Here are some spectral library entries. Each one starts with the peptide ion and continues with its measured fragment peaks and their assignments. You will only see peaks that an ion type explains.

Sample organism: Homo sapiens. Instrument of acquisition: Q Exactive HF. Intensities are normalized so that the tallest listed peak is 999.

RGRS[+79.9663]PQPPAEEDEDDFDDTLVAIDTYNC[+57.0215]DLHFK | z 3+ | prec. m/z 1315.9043
101.071 124 imm(Q)
110.072 413 imm(H)
120.081 138 imm(F)
129.102 267 y1-H2O
136.076 119 imm(Y)
214.130 107 b2
285.134 151 internal HF
294.181 168 y2
431.240 278 y3
439.252 580 b4-H3PO4
544.325 349 y4
639.264 100 internal PPAEED
651.813 233 b12-H3PO4^2+
664.364 173 b6-H3PO4
665.358 95 b6-H3PO4 iso1
700.800 202 b12^2+
734.345 143 a6
745.317 126 b6-NH3
762.341 999 b6
773.848 187 b14-H3PO4^2+
774.351 210 b14-H3PO4^2+ iso1
822.838 172 b14^2+
823.335 216 b14^2+ iso1
831.362 294 b15-H3PO4^2+
880.351 170 b15^2+
880.852 210 b15^2+ iso1
933.423 101 y7
962.407 213 b17-H3PO4^2+
1011.402 229 b17^2+
1019.923 310 b18-H3PO4^2+
1068.912 181 b18^2+
1069.414 289 b18^2+ iso1
1110.930 153 b19-NH3^2+
1176.519 285 b21-H3PO4^2+
1197.532 315 y9
1212.031 179 b22-H3PO4^2+
1225.511 161 b21^2+
1226.014 339 b21^2+ iso1
1283.244 322 parent-H3PO4^3+
1283.579 925 parent-H3PO4^3+ iso1
1312.563 329 y10
1425.646 126 y11
1496.685 308 y12
Conf.: 99%